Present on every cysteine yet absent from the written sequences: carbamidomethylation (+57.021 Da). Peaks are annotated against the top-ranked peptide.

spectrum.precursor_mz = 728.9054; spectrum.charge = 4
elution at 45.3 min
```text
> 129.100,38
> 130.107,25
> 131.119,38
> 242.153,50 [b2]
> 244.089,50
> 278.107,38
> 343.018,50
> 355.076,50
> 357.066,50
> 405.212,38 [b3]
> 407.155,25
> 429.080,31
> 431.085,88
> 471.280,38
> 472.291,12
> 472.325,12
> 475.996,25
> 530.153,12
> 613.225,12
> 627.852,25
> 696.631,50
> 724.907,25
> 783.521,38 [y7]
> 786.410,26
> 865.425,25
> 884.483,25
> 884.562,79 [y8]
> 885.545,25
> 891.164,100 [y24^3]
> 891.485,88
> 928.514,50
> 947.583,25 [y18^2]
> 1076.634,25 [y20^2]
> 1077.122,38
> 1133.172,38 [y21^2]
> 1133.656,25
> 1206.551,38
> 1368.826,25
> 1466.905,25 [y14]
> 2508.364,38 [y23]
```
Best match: LQYNELEEDALKVLAEAVTAKLPNLK - very likely, 90%
PTMs: none; Formula: C131H218N32O42; Theoretical neutral mass: 2911.5906 Da; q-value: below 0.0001; Precursor neutral mass: 2911.592 Da

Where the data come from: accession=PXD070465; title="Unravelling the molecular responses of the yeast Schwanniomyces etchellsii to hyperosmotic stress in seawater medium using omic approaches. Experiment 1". Experimental condition: organism: Schwanniomyces etchellsii; strain: CECT 11406; material: yeast cells. Enzyme: trypsin. Source instrument: TripleTOF 6600+.